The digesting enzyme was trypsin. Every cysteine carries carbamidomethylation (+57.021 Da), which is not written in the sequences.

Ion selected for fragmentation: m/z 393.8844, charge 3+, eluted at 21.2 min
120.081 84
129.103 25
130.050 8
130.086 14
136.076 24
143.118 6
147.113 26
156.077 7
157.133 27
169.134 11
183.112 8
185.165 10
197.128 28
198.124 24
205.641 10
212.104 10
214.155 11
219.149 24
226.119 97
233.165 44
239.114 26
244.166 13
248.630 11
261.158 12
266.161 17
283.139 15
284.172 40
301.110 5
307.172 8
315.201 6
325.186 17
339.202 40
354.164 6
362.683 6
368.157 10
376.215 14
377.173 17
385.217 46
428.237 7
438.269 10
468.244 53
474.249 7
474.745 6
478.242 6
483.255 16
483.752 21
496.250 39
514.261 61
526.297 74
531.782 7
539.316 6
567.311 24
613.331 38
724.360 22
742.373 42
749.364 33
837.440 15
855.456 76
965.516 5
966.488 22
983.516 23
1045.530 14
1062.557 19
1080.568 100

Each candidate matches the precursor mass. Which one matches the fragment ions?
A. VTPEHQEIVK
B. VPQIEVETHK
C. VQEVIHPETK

Answer: B

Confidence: 0.99
Explained peaks: 1080.568 y9, 226.119 int PQ, 855.456 y7, 514.261 y4, 468.244 int PQIE, 385.217 y3, 742.373 y6, 284.172 y2, 339.202 int PQI, 496.250 y4-H2O, 613.331 y5, 197.128 b2, 147.113 y1, 239.114 int TH, 129.103 y1-H2O, 198.124 int PQ-CO, 567.311 b5, 983.516 y8, 966.488 y8-NH3, 724.360 y6-H2O, 483.752 y8-NH3 2+, 1062.557 y9-H2O, 266.161 y2-H2O, 325.186 b3, 483.255 y8-H2O 2+, 837.440 y7-H2O, 130.086 y1-NH3, 169.134 a2, 248.630 y4-H2O 2+, 438.269 b4, 368.157 int ETH, 307.172 y5 2+, 428.237 y7 2+, 531.782 y9-H2O 2+, 539.316 a5, 362.683 y6-H2O 2+, 965.516 y8-H2O